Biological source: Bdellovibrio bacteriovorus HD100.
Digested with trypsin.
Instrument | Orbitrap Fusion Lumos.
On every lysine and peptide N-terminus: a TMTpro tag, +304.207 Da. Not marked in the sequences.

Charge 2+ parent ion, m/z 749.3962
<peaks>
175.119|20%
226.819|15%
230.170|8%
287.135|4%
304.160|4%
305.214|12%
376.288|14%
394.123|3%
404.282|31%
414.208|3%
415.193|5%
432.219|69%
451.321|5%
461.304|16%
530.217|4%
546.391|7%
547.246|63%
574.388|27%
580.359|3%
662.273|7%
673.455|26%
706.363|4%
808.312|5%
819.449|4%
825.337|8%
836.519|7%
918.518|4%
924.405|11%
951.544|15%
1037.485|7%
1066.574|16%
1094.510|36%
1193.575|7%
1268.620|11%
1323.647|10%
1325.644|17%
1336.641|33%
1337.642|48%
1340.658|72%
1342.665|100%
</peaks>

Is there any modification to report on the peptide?
No, none to report.

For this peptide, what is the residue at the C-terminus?
Arginine (R)

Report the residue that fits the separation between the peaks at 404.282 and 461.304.
The spacing comes out at 57.022. That corresponds to glycine (G), residue mass 57.021.

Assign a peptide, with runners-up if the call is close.
VGIVYDDQER - 0.99

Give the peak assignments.
175.12 y(1); 287.14 y(2)-NH3; 304.16 y(2); 305.21 whole tag; 376.29 a(1); 394.12 int(YDD); 404.28 b(1); 414.21 y(3)-H2O; 415.19 y(3)-NH3; 432.22 y(3); 461.30 b(2); 530.22 y(4)-NH3; 546.39 a(3); 547.25 y(4); 574.39 b(3); 662.27 y(5); 673.46 b(4); 808.31 y(6)-NH3; 825.34 y(6); 836.52 b(5); 924.41 y(7); 951.54 b(6); 1037.49 y(8); 1066.57 b(7); 1094.51 y(9)